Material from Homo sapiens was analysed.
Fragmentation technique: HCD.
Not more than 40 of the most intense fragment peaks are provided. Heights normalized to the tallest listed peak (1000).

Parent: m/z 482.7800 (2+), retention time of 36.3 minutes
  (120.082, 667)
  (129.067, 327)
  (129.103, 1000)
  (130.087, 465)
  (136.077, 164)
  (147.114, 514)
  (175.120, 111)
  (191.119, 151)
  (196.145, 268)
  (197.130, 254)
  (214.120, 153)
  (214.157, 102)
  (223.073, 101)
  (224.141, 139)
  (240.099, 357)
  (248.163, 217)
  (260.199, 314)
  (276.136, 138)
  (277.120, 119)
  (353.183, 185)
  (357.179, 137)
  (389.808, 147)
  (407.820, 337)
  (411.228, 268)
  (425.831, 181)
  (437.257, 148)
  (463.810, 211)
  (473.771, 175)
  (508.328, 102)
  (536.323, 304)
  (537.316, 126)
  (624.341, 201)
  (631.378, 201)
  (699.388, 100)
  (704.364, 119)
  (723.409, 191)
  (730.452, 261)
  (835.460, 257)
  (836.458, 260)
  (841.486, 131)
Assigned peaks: 129.103 -> y1-H2O | 130.087 -> y1-NH3 | 136.077 -> imm(Y) | 147.114 -> y1 | 214.157 -> a2 | 224.141 -> b2-H2O | 248.163 -> y2 | 411.228 -> y3 | 437.257 -> b4-H2O | 473.771 -> p-H2O(2+) | 536.323 -> b5-H2O | 624.341 -> y5 | 699.388 -> b6-H2O | 723.409 -> y6
Top hit: QLVNVYTK
Confidence: 0.99
Modifications: none; Chemical formula: C44H73N11O13; Theoretical neutral mass: 963.5389 Da; Precursor mass error: +6.7 ppm; Share of listed intensity explained: 42%; Protein: Huntingtin-interacting protein 1-related protein (HIP1R, O75146); Protein positions: 128-135; Precursor neutral mass: 963.545 Da